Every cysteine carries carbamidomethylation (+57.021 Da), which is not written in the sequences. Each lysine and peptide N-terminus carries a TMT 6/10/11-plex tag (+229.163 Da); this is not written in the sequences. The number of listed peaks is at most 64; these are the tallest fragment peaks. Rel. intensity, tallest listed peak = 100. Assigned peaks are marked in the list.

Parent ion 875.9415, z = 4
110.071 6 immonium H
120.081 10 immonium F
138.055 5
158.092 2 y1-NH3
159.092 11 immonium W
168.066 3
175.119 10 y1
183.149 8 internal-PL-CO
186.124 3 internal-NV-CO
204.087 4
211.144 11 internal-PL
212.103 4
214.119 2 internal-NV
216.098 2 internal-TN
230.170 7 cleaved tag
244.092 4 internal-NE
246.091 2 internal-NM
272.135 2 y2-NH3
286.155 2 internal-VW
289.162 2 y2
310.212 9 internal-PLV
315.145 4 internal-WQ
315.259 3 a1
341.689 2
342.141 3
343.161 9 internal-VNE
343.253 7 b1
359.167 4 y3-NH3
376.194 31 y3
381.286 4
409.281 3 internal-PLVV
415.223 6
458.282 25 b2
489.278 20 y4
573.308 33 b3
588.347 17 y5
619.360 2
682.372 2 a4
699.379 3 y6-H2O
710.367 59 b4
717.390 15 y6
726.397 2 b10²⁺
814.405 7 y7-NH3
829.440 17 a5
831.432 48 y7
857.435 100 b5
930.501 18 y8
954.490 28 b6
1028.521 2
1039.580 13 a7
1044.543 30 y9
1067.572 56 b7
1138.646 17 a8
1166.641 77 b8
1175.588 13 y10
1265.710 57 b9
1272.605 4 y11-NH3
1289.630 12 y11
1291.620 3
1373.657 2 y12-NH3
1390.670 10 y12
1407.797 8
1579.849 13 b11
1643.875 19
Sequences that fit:
  LN(+0.98)DHFPLVVWQTGSGTQTNMNVNEVISNR: 99%
Chemical formula: C149[13C]4H239N42[15N]O49S | Theoretical neutral mass: 3499.7357 Da | Error: +0.3 ppm | Explained intensity: 93% | Bond coverage: 23 of 28 | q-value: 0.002 | Residues the ladder does not order: T12-Q17

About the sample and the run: The sample was taken from Homo sapiens. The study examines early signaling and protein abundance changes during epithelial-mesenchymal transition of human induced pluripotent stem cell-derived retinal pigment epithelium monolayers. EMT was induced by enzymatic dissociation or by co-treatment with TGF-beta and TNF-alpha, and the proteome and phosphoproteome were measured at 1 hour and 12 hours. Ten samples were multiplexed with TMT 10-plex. The sample: strain: hiPSC-derived retinal pigment epithelium (from IMR-90 fibroblast iPSCs); material: cells. Digest: trypsin. MS used: Q Exactive. Fragment peaks have been charge-reduced to 1+ wherever their charge could be determined.